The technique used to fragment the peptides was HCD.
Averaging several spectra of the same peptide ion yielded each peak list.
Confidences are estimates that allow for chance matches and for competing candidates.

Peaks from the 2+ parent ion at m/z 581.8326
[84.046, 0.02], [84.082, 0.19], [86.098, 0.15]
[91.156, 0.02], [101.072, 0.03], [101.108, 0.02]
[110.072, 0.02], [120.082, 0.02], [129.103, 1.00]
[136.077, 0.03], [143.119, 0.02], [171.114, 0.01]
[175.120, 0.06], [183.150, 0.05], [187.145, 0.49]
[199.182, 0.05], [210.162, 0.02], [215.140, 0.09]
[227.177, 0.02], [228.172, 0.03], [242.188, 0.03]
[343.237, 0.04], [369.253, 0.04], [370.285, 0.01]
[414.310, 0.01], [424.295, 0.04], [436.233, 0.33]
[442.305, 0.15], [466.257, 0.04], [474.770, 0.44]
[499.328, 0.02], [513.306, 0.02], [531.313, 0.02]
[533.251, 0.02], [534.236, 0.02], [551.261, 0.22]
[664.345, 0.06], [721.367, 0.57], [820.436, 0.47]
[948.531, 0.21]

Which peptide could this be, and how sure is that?
TIKVGIN[Deamidated]GFGR
Probability: 99%

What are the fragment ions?
m/z 84.082: imm K-NH3
m/z 86.098: imm L/I
m/z 101.108: imm K
m/z 120.082: imm F
m/z 143.119: int(GI-CO)
m/z 171.114: int(GI)
m/z 175.120: y1
m/z 187.145: a2
m/z 215.140: b2
m/z 228.172: int(KV)
m/z 242.188: int(IK)
m/z 343.237: b3
m/z 414.310: a4
m/z 424.295: b4-H2O
m/z 436.233: y4
m/z 442.305: b4
m/z 474.770: y9++
m/z 499.328: b5
m/z 531.313: y10++
m/z 534.236: y5-NH3
m/z 551.261: y5
m/z 664.345: y6
m/z 721.367: y7
m/z 820.436: y8
m/z 948.531: y9

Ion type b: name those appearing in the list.
b2, b3, b4 and b5.

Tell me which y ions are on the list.
y1, y4, y5, y6, y7, y8, y9 and y10.